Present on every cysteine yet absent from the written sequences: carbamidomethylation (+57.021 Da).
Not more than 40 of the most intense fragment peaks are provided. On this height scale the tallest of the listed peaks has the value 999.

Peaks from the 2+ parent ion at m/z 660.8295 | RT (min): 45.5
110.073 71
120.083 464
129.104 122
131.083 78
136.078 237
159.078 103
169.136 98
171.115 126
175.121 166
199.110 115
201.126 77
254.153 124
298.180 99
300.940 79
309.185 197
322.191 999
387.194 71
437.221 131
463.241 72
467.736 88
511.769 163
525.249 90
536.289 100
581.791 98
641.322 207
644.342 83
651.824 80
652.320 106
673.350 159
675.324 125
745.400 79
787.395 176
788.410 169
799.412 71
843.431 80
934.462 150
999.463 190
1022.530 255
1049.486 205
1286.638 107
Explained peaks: 175.121 is y1; 322.191 is y2; 437.221 is y3; 536.289 is y4; 673.350 is y5; 787.395 is y6; 934.462 is y7; 467.736 is y7++; 1049.486 is y8; 525.249 is y8++; 581.791 is y9++; 159.078 is b2; 387.194 is b4; 999.463 is b9; 254.153 is b3-H2O; 131.083 is a2; 651.824 is parent-H2O++; 652.320 is parent-NH3++; 110.073 is Imm-H; 120.083 is Imm-F
What it could be:
1) GTLDFNHVDFR, confident
Modified residues: none | Elemental formula: C59H85N17O18 | Bonds covered: 9 of 10 | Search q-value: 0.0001 | Measured neutral mass: 1319.644 Da
Apparently also in the isolation window: TPVAQTVYTPHLGEWQR/3 at m/z 661.68, with 199.110 is b2; 298.180 is b3; 675.324 is y5; 788.410 is y6; 1022.530 is y8; 1286.638 is y10

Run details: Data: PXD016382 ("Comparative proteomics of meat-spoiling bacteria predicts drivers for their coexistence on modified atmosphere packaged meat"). Experimental condition: material: bacterial cells; medium: meat simulation medium; time: exponential growth phase. Enzyme: trypsin. Instrument and fragmentation method: Q Exactive HF-X, HCD.